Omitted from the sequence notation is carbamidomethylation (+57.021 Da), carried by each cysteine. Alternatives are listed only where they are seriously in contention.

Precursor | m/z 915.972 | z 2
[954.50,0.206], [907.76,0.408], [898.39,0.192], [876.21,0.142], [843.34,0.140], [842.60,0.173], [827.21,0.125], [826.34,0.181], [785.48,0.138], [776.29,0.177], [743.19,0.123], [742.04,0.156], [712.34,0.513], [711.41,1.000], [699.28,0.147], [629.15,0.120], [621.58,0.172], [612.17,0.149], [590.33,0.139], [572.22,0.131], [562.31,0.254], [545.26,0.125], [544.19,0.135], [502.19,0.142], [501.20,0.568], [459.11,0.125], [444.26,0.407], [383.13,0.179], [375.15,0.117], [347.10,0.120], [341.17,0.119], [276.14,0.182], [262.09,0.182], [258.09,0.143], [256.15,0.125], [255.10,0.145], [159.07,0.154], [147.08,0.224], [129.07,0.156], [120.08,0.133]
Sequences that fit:
1) FGGSAGLWTKDPLGPAEK: 0.99
Monoisotopic mass: 1829.9312 Da; Share of listed intensity explained: 75%; Bonds covered: 13 of 17; From protein: Olfactomedin-like protein 3 (Olfml3, Q8BK62); Location: 151-168; Species: Mus musculus; Order not shown by the fragments: A5-L7, P12-L13
Fragment ions: y1-H2O 129.07, y1 147.08, Imm-W 159.07, y2-H2O 258.09, b3 262.09, y2 276.14, y3 347.10, y4 444.26, b6-H2O 459.11, y5 501.20, y5 iso1 502.19, a7 562.31, b7-H2O 572.22, b7 590.33, y11^2+ 621.58, y7 711.41, y7 iso1 712.34, y14^2+ 742.04, b8 776.29, y15^2+ 785.48, y8 826.34, y8 iso1 827.21, y17^2+ 842.60, precursor-NH3^2+ 907.76, y9 954.50

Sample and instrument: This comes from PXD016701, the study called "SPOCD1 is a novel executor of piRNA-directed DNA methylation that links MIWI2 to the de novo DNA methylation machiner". The biological material was derived from Mus musculus. The study asks how the piRNA-guided protein MIWI2 directs de novo DNA methylation of young transposable elements in male foetal germ cells. Anti-HA affinity purifications from foetal testes of mice carrying HA-tagged SPOCD1 were compared with the same purification from wild-type testes to find SPOCD1-associated proteins, with lysates treated with benzonase. Sample details: material: foetal testis; time: embryonic day 16.5; genotype: Spocd1 HA-tagged (Spocd1HA/+); treatment: benzonase; extract: anti-HA immunoprecipitation. Digestion enzyme: trypsin. Setup: Orbitrap Fusion Lumos, HCD. The fragment scans are low resolution (about ±0.5 m/z).